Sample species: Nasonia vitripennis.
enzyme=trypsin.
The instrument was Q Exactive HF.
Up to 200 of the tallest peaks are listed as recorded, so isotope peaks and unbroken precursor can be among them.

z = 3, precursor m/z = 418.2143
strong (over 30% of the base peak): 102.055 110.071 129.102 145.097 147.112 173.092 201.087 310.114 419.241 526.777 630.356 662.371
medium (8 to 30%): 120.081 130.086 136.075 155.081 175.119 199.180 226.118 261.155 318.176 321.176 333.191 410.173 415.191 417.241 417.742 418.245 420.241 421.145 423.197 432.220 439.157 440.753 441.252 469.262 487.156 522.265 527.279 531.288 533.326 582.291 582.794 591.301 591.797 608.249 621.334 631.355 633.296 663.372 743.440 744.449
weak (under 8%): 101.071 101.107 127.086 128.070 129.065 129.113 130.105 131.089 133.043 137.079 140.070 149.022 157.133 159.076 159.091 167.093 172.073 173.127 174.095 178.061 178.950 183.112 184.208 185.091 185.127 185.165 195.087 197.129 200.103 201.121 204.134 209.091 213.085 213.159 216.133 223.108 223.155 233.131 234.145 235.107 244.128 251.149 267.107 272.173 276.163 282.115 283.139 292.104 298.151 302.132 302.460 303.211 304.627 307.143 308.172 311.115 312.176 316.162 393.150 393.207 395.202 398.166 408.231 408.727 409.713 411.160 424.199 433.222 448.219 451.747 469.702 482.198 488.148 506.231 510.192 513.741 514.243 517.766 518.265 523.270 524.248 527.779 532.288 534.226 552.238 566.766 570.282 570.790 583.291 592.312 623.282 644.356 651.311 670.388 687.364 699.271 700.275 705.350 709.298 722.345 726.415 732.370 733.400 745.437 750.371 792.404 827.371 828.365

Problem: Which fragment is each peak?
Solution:
ion	m/z
y1	147.112
y2	261.155
y3	318.176
y4	432.220
y5	531.288
y6	630.356
y7	743.440
y8^2	440.753
y9^2	469.262
y10^2	526.777
y11^2	591.301
b2	201.087
b5	510.192
b6	623.282
b7	722.345
y1-H2O	129.102
y1-NH3	130.086
y2-NH3	244.128
y4-NH3	415.191
y7-NH3	726.415
y10-H2O^2	517.766
y10-NH3^2	518.265
y11-H2O^2	582.291
a2	173.092
a5	482.198
internal GH-CO	167.093
internal NG	172.073
internal LV-CO	185.165
internal GH	195.087
internal LV	213.159
internal HL-CO	223.155
internal HL	251.149
internal GHL	308.172
internal DGH	310.114
internal DGHL	423.197
internal EDGH	439.157
imm. K	101.107
imm. E	102.055
imm. H	110.071
y1-H2O isotope	130.105
y1-NH3 isotope	131.089
a2 isotope	174.095
internal DGH isotope	311.115
internal DGHL isotope	424.199
y4 isotope	433.222
y8^2 isotope	441.252
y10^2 isotope	527.279
y10^2 2nd isotope	527.779
y5 isotope	532.288
y11-H2O^2 isotope	582.794
y11-H2O^2 2nd isotope	583.291
y6 isotope	631.355
y7 isotope	744.449

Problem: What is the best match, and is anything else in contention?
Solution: AEDGHLVVNGNK
Assignment confidence: 99%

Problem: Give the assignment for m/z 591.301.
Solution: At m/z 591.301: y11^2, corresponding to the last 11 residues (EDGHLVVNGNK), charge 2+.

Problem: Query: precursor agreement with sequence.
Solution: theoretical_mz=418.2142; error=+0.2 ppm.

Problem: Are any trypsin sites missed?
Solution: Zero.

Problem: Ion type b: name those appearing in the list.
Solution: b2, b5, b6 and b7.